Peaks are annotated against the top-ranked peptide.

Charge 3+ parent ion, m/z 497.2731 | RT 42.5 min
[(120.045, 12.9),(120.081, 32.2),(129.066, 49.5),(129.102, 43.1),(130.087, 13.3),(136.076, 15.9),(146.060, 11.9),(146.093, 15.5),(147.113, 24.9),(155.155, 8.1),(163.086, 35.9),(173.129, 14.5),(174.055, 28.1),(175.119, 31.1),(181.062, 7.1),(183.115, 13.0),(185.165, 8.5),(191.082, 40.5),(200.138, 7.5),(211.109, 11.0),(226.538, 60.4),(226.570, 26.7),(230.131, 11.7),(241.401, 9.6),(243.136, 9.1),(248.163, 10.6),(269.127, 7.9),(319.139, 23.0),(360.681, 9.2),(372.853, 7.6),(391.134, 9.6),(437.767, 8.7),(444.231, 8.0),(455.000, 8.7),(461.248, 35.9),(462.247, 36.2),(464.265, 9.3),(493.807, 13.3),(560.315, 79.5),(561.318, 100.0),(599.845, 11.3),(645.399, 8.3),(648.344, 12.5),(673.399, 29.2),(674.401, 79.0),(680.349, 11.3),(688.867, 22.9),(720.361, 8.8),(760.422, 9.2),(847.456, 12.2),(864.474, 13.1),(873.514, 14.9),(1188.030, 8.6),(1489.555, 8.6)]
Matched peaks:
y1-H2O	129.102
y1	147.113
y11(2+)	688.867
y7	873.514
y8(2+)	493.807
y1-NH3	130.087
y11-NH3(2+)	680.349
b2-NH3	211.109
y2	248.163
y6	760.422
y5	645.399
a2	200.138
Hits:
  LNM[Oxidation]EIIDRLQTK, strong
Elemental formula: C63H112N18O21S | Bond coverage: 7 of 11 | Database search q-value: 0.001 | Source protein: Argonaute-like protein (FOMPIDRAFT_1058570, S8FRA0) | Residues: 103-114 | Neutral mass: 1488.797 Da | Residues whose order the peaks leave open: N2-E4, R8-Q10

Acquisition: Sample species: Fomitopsis pinicola. The peptides result from digestion with trypsin. MS/MS acquired on Orbitrap Exploris 480.